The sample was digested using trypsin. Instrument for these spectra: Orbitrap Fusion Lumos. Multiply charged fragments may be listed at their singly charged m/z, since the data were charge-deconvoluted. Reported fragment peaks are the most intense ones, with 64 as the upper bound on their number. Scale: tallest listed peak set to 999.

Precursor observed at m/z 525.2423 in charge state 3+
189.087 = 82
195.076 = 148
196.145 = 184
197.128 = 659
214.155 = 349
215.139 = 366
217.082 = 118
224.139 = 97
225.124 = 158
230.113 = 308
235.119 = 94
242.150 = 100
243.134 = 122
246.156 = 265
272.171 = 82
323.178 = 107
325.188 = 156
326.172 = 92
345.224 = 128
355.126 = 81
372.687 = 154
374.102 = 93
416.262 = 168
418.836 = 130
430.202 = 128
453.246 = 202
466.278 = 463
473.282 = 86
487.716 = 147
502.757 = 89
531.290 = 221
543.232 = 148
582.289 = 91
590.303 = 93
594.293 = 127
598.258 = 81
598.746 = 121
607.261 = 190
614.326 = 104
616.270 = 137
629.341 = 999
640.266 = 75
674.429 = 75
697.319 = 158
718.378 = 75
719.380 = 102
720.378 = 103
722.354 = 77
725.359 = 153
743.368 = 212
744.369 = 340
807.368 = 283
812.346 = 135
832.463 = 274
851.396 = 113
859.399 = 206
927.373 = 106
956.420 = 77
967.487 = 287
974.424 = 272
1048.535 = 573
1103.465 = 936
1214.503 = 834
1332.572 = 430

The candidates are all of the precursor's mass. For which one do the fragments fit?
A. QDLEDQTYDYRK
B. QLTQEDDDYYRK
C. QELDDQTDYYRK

B.

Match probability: 99%
Interpreted peaks:
y3: 466.28
y4: 629.34
y5: 744.37
y5^2+: 372.69
y6: 859.40
y6^2+: 430.20
y7: 974.42
y7^2+: 487.72
y8: 1103.47
y9^2+: 616.27
y10: 1332.57
b2: 242.15
y7-18: 956.42
y8-18^2+: 543.23
y9-17: 1214.50
y9-18^2+: 607.26
b2-18: 224.14
b2-17: 225.12
b3-18: 325.19
b3-17: 326.17
b4-18: 453.25
b5-18: 582.29
b6-18: 697.32
b7-18: 812.35
b8-18: 927.37
a2: 214.16
internal LT-18: 197.13
internal LT: 215.14
internal TQ: 230.11